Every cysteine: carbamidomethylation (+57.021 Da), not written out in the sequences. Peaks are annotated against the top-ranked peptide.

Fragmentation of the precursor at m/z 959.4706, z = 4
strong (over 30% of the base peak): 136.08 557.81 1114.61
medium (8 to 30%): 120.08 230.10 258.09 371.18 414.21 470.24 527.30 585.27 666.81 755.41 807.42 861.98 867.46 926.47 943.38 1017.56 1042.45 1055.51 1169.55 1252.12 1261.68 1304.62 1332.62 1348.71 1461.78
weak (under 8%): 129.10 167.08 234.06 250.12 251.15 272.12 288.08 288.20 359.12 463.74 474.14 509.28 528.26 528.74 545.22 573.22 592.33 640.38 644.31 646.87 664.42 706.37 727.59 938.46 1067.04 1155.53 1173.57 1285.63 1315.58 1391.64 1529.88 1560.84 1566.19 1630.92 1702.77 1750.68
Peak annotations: 592.33 [y5+], 706.37 [y6+], 807.42 [y7+], 1017.56 [y9+], 509.28 [y9++], 1114.61 [y10+], 557.81 [y10++], 1261.68 [y11+], 1348.71 [y12+], 1461.78 [y13+], 1560.84 [y14+], 1067.04 [y20++], 1252.12 [y23++], 414.21 [b3+], 527.30 [b4+], 640.38 [b5+], 755.41 [b6+], 926.47 [b8+], 463.74 [b8++], 1055.51 [b9+], 528.26 [b9++], 1169.55 [b10+], 1332.62 [b11+], 666.81 [b11++], 1702.77 [b14+], 129.10 [y1-H2O+], 1315.58 [b11-NH3+], 1304.62 [a11+], 230.10 [int. PC-CO], 251.15 [int. LH], 258.09 [int. PC], 272.12 [int. GDV], 288.08 [int. DGD], 359.12 [int. DADG], 371.18 [int. PCL], 470.24 [int. PCLV], 585.27 [int. PCLVD], 120.08 [imm(F)], 136.08 [imm(Y)]
Ranking: {"YLHLLDGNENYPCLVDADGDVISFPPITNSEKTK": 0.99}
Monoisotopic mass: 3833.8458 Da | Error: +1.9 ppm | Matched intensity: 79% | Bond coverage: 18 of 33 | Species: Homo sapiens | Precursor neutral mass: 3833.853 Da | Residues the ladder does not order: Y1-H3, G7-N8, P12-L14, V15-D20, P26-I27, S30-K34

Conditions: The origin of the sample is Homo sapiens. Experimental condition: clinical group: histologically normal; time: fetal; material: testis; extract: basic reversed-phase peptide fractionation; method: basic reversed-phase fractionation, LTQ Orbitrap Elite; fraction: 22. enzyme=trypsin. Peptide fragmentation: HCD.